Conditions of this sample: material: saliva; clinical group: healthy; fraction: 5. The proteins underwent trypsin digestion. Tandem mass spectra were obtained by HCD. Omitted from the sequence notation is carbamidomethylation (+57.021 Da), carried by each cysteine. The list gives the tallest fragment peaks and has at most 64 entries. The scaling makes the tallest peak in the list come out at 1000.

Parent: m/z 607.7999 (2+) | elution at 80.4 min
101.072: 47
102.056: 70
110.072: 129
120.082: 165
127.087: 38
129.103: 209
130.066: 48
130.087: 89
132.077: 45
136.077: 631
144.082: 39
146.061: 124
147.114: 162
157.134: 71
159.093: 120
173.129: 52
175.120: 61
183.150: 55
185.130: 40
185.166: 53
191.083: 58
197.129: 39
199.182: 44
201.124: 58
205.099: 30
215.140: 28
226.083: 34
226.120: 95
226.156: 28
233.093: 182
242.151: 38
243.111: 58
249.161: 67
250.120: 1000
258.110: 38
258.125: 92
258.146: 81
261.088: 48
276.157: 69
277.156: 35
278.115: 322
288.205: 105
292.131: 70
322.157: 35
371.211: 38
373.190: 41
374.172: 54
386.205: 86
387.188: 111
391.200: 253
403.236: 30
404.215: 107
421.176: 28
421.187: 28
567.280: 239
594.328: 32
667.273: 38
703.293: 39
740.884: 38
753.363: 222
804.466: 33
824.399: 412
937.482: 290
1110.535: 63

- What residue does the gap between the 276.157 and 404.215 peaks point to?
  Delta = 128.058; match: glutamine (Q) (residue mass 128.059).

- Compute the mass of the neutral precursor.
  Computed: 1213.585 Da. Method: (m/z − 1.00728) × 2.

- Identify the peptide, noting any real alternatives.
  NYLAWYQQ[+0.9840]K
Match confidence: 98%

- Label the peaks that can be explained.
  101.072 = imm. Q, 129.103 = y1-H2O, 130.087 = y1-NH3, 136.077 = imm. Y, 147.114 = y1, 157.134 = LA-CO internal, 159.093 = imm. W, 185.130 = LA internal, 249.161 = YL-CO internal, 250.120 = a2, 258.110 = QQ[+0.9840] internal, 258.125 = AW internal, 258.146 = y2-H2O, 261.088 = b2-NH3, 276.157 = y2, 277.156 = YL internal, 278.115 = b2, 292.131 = YQ internal, 371.211 = LAW internal, 373.190 = b3-H2O, 374.172 = b3-NH3, 386.205 = y3-H2O, 387.188 = y3-NH3, 391.200 = b3, 404.215 = y3, 421.176 = YQQ[+0.9840] internal, 421.187 = AWY internal, 567.280 = y4, 753.363 = y5, 824.399 = y6, 937.482 = y7

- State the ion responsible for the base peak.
  m/z 250.120 is identified as a2, representing the first 2 residues (NY), charge 1+, minus CO.

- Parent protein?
  Immunoglobulin kappa variable 4-1 (IGKV4-1, P06312), residues 57 to 65; number of other genes with the same peptide: 1.

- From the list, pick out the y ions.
  y1, y2, y3, y4, y5, y6 and y7.